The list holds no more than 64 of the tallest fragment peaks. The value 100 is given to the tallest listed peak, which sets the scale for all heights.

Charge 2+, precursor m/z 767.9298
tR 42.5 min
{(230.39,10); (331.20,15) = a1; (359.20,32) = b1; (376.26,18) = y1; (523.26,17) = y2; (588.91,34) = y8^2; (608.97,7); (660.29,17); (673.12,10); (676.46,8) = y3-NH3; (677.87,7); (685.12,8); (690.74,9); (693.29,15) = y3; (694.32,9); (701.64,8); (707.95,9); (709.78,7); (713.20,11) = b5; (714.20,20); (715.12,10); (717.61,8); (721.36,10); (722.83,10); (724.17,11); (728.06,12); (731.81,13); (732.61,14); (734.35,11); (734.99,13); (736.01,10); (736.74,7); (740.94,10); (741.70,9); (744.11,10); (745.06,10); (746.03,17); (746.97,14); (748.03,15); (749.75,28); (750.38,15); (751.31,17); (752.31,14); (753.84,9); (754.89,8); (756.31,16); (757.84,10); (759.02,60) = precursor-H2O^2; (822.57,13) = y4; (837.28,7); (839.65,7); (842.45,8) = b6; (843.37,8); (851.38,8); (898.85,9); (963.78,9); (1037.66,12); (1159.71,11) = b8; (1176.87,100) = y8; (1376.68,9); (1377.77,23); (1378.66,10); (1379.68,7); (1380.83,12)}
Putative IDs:
1. (+229.16)-EPGAEEK(+42.01)FK(+229.16): 99%
PTMs: a TMT 6/10/11-plex tag on the N-terminus, acetylation on K7 and a TMT 6/10/11-plex tag on K9
Elemental formula: C64[13C]8H113N13[15N]2O21
Precursor error: +0.4 ppm
Bonds covered: 5 of 8
Neutral mass: 1533.845 Da
Residues whose order the peaks leave open: P2-E5

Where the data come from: Taxonomy: Homo sapiens. Experimental condition: material: cells; health: high grade serous ovarian cancer; extract: acetyl-lysine peptide enrichment (acetylome); multiplexed conditions: cell line pairs (platinum-sensitive and resistant), carboplatin 8 h, 24 h or vehicle, plus bridge channel. The proteins had been digested by trypsin. Recorded with CID fragmentation (instrument: Orbitrap Fusion). Fragment tolerance: 0.5 m/z.